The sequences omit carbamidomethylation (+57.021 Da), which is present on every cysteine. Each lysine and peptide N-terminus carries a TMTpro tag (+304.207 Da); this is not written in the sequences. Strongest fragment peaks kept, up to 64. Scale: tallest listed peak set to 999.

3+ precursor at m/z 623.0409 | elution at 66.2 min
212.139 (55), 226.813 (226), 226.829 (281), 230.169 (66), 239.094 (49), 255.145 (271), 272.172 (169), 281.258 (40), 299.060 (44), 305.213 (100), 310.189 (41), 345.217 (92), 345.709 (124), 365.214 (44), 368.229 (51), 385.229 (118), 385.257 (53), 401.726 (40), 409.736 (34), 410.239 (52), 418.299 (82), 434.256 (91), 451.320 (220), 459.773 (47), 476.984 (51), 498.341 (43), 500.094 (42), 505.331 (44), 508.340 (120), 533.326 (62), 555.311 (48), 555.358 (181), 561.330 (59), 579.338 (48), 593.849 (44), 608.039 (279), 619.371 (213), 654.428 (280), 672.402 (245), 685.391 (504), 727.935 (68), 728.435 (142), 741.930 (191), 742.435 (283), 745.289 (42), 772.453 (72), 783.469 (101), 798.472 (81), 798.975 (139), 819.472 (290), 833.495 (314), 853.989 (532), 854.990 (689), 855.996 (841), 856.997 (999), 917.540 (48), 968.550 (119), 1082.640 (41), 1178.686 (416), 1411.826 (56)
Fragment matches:
685.391	b10++
1178.686	y11+
742.435	b11++ iso1
654.428	y6+
255.145	y2-NH3+
672.402	b3-NH3+
741.930	b11++
555.358	y5+
272.172	y2+
798.975	b12++ iso1
968.550	y9+
385.229	b4-NH3++
783.469	y7+
305.213	intact tag
345.217	b3++
434.256	b1+
798.472	b12++
533.326	b2+
385.257	y3+
368.229	y3-NH3+
505.331	a2+
498.341	y4+
Best candidate: T[+27.9949]VRPIANEVGILPR, 80% or T[+27.9949]VRPIANEVGLLPR, 10%
The I/L forms fit the peaks equally well.
Precursor neutral mass: 1866.101 Da

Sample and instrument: The proteins were cleaved with trypsin. The instrument in this experiment was Orbitrap Fusion Lumos.